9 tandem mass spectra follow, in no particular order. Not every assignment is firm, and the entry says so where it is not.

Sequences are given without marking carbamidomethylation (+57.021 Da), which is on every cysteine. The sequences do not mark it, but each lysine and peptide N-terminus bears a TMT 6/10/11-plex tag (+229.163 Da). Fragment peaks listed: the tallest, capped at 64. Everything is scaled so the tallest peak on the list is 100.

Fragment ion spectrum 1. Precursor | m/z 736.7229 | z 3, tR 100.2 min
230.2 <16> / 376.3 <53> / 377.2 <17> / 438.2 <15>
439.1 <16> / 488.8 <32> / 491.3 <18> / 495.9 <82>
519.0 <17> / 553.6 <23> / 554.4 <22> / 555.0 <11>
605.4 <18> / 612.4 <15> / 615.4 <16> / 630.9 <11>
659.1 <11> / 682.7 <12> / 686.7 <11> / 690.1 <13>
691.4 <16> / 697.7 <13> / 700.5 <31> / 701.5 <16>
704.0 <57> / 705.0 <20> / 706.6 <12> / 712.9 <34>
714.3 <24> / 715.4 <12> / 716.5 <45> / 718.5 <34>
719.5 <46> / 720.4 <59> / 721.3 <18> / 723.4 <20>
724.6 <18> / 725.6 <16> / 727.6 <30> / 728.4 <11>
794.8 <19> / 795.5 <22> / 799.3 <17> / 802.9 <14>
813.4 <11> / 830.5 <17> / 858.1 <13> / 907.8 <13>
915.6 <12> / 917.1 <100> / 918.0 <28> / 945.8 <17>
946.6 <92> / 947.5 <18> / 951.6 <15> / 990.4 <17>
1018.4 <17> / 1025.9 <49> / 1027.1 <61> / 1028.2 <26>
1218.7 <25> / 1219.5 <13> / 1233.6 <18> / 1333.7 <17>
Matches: {"SPVVFSQEDDREVDK": "very likely"}
Interpreted peaks: y1 at 376.3, y1 iso1 at 377.2, y2 at 491.3, y6(2+) at 495.9, y7(2+) at 553.6, b4 at 612.4, y10-H2O(2+) at 716.5, y4 at 719.5, y11(2+) at 799.3, b14(2+) at 917.1, y14(2+) at 946.6, y6 at 990.4, b9 at 1218.7, b9 iso1 at 1219.5, b10 at 1333.7

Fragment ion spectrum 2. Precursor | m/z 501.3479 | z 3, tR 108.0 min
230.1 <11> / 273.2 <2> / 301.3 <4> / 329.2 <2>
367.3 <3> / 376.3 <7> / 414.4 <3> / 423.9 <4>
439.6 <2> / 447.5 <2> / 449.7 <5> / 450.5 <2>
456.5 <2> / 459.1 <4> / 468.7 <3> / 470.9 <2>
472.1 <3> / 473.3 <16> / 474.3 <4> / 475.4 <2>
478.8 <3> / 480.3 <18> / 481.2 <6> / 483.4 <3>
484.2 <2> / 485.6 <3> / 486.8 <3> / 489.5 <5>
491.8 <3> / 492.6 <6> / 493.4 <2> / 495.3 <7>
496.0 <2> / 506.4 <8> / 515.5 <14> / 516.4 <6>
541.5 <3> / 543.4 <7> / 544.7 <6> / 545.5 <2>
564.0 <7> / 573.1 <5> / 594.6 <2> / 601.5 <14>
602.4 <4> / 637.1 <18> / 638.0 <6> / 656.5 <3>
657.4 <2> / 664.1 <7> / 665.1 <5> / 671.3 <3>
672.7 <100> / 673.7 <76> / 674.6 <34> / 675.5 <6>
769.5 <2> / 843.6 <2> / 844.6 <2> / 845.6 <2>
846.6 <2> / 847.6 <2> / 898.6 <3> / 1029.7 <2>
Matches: {"ALELLKK": "toss-up", "AIELLKK": "toss-up"}
Interpreted peaks under the best match: b1 at 301.3, y1 at 376.3, b2 at 414.4, y4(2+) at 480.3, a3 at 515.5, b3 at 543.4, b6(2+) at 564.0, y6(2+) at 601.5, b4 at 656.5, b5 at 769.5

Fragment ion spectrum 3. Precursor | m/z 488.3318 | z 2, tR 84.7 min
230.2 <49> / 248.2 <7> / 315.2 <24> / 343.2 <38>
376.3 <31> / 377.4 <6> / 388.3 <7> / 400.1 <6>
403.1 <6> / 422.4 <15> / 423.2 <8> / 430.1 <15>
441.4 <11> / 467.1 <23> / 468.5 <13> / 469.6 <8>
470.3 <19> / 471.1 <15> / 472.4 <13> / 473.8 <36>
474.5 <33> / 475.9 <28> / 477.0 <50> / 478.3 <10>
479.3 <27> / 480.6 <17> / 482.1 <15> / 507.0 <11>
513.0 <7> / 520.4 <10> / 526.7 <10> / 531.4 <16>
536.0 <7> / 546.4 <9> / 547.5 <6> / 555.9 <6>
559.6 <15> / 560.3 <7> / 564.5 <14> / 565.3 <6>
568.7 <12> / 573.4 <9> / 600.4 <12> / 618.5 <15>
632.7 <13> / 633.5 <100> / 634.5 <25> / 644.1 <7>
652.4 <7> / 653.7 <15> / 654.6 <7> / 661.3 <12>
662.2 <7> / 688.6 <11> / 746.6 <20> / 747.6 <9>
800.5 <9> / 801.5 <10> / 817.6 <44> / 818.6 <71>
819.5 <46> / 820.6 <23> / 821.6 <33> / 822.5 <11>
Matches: unknown

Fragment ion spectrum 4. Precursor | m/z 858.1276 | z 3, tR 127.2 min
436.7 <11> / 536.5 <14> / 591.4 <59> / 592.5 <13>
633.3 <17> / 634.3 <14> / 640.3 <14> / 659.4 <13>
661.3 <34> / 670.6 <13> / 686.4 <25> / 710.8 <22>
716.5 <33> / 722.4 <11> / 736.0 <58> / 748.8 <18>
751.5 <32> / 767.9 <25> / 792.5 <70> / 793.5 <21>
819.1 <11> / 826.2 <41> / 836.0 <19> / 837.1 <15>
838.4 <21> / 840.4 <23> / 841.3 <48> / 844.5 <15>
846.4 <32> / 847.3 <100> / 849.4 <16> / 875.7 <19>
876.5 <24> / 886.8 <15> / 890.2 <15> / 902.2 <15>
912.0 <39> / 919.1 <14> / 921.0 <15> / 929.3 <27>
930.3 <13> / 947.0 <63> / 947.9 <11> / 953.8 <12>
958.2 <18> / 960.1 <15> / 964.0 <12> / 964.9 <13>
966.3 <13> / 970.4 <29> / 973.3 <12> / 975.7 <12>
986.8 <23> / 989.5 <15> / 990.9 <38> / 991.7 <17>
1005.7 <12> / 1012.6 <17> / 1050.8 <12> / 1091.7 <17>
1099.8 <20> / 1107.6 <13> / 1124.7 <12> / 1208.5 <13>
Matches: {"GVAQTPGSVEEDALLCGPVSK": "very likely"}
Interpreted peaks: y4 at 659.4, b5 at 686.4, y5 at 716.5, b13(2+) at 736.0, b14(2+) at 792.5, y6 at 876.5, b16(2+) at 929.3, y7 at 989.5

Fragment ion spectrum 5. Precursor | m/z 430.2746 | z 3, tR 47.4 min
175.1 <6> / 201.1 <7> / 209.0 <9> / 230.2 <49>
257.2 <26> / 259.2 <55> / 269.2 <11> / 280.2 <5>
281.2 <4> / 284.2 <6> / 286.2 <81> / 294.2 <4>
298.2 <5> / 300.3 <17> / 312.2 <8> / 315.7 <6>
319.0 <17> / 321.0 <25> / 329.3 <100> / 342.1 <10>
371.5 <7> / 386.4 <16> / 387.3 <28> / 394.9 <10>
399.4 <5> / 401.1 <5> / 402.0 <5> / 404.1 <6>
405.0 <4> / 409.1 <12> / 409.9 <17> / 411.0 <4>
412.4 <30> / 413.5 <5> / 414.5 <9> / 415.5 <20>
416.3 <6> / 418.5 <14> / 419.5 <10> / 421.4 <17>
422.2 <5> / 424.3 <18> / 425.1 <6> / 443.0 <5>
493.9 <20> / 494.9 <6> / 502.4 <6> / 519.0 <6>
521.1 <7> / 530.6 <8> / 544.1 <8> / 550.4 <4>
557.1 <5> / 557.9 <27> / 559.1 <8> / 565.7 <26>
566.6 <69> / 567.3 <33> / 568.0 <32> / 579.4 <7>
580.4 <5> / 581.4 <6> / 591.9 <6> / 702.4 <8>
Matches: {"KATNLQR": "likely"}
Interpreted peaks: y1 at 175.1, precursor-H2O(3+) at 424.3, b5(2+) at 493.9, b6(2+) at 557.9, y6 at 702.4

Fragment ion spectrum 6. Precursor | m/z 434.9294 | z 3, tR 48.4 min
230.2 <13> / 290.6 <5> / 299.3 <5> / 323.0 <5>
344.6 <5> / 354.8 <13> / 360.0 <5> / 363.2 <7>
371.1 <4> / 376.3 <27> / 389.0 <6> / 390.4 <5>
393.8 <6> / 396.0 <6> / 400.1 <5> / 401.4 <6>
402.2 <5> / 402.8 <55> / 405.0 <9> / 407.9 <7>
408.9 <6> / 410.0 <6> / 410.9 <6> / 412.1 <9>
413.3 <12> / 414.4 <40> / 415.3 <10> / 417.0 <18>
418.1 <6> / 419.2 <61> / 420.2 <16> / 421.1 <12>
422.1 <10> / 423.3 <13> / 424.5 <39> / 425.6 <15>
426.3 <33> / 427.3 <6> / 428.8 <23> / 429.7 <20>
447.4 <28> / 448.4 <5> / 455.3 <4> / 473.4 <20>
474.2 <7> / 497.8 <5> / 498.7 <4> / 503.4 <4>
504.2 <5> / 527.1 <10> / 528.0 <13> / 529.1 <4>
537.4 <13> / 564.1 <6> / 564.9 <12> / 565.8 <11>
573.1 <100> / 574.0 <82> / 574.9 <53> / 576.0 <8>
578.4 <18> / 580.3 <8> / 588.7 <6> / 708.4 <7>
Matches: {"GRPGQMAK": "toss-up"}
Interpreted peaks: b4(2+) at 299.3, y1 at 376.3, b2-NH3 at 426.3, b2-NH3 iso1 at 427.3, b6(2+) at 428.8, y2 at 447.4, y2 iso1 at 448.4, y3 at 578.4

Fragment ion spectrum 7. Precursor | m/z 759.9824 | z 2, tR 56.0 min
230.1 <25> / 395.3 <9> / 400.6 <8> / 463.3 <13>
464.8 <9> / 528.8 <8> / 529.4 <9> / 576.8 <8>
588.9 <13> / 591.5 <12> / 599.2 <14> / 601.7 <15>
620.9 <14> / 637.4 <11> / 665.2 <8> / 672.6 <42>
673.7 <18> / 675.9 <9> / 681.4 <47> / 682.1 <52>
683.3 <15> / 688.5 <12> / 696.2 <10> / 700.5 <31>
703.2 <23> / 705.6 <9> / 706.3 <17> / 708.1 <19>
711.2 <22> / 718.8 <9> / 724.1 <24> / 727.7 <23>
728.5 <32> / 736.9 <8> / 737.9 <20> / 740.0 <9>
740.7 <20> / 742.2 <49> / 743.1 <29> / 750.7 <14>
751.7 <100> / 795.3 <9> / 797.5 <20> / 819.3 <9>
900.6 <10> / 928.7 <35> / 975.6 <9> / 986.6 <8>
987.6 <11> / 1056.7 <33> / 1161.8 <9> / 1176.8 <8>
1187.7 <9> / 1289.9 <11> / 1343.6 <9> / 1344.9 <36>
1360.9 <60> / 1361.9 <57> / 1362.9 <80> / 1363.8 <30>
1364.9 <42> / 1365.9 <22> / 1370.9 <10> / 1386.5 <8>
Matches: {"LKNNQSK": "likely"}
Interpreted peaks: y2 at 463.3, b5(2+) at 528.8, y6(2+) at 588.9, y3 at 591.5, a2 at 672.6, y4-NH3 at 688.5, b2 at 700.5, y4 at 705.6, b3-NH3 at 797.5, y5 at 819.3, b4 at 928.7, b5 at 1056.7, y6 at 1176.8

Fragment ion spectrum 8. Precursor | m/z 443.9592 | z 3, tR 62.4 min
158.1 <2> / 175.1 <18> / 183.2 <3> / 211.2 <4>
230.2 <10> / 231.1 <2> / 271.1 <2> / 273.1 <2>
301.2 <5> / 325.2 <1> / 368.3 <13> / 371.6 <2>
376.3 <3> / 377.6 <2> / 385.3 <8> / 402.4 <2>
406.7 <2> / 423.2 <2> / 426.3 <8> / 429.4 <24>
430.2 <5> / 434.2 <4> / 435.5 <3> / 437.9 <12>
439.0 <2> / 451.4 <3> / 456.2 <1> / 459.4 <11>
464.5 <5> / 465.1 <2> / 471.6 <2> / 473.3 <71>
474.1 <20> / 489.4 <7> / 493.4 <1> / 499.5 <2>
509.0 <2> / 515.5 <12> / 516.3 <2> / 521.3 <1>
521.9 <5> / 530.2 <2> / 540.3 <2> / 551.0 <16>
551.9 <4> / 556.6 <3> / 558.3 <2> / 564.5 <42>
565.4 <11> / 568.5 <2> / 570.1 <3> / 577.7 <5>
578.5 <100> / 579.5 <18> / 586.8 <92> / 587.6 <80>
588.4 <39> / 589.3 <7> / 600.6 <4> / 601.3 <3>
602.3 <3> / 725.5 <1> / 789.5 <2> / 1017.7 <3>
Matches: {"ATSVKPIR": "very likely", "ATSVKPLR": "long shot"}
Interpreted peaks under the best match: y1 at 175.1, y2-NH3 at 271.1, b1 at 301.2, y3-NH3 at 368.3, y3 at 385.3, precursor-H2O(3+) at 437.9, b5(2+) at 473.3, b3 at 489.4, y7(2+) at 515.5, b6(2+) at 521.9, b7(2+) at 578.5

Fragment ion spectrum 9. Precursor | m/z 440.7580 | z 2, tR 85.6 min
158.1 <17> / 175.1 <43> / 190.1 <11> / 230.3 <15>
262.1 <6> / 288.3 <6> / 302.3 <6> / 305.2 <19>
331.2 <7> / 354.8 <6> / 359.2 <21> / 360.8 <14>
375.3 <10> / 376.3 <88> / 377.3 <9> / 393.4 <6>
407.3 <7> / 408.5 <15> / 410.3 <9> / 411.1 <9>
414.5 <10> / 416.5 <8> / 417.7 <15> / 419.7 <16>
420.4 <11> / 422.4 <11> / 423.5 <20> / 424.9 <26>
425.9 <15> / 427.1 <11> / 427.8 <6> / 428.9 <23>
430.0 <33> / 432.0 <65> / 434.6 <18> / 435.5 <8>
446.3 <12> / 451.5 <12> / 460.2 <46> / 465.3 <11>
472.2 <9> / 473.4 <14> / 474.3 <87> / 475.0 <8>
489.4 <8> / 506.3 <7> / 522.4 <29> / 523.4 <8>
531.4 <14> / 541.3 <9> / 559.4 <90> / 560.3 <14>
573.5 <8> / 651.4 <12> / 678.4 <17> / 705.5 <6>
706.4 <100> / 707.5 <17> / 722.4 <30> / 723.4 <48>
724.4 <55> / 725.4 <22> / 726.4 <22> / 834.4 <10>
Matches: no peptide assigned

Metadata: organism=Homo sapiens. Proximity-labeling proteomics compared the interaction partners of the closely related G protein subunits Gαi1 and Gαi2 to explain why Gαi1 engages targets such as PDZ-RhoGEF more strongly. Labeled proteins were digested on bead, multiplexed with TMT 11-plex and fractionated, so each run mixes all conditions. Digested with trypsin. The spectra come from Orbitrap Fusion, and fragmentation was by CID. Fragment masses are of low resolution, good to about 0.5 m/z.